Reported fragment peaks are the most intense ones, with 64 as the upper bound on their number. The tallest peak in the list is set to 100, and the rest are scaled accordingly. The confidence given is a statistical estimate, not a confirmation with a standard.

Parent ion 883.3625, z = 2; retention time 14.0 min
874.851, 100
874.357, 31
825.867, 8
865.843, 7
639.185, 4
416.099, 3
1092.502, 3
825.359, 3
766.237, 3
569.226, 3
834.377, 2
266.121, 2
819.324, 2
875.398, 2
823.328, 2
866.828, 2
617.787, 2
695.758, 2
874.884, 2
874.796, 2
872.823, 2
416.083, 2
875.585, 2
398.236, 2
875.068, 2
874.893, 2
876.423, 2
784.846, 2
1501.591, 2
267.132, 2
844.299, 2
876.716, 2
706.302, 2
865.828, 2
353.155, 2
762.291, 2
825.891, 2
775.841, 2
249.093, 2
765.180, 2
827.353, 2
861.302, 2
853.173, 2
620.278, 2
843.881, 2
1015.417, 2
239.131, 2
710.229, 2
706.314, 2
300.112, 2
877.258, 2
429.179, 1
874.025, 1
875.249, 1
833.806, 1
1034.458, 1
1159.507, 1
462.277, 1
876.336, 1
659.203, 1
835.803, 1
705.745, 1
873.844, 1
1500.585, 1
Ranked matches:
1. QHSPGS[Phospho]ADSLSNDSQR	50%
2. QHS[Phospho]PGSADSLSNDSQR	20%
3. QHSPGSADS[Phospho]LSNDSQR	15%
4. none of these	15%
The fragments leave the site open.
From protein: Protein CBFA2T2 (CBFA2T2, O43439)
Taxon: Homo sapiens
Observed mass: 1764.710 Da
Peak labels, taking the likeliest candidate: y6+ at 706.314 | y10+ at 1092.502 | y14+ at 1500.585 | y15++ at 819.324 | b2+ at 266.121 | b3+ at 353.155 | b2-NH3+ at 249.093 | precursor-H3PO4++ at 834.377 | precursor-H2O++ at 874.357 | precursor-NH3++ at 874.851 | y14+ isotope at 1501.591

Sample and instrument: Organism: Homo sapiens. The sample: strain: HEK293T; material: cell lysate; extract: TiO2 phosphopeptide enrichment. The protease used was trypsin.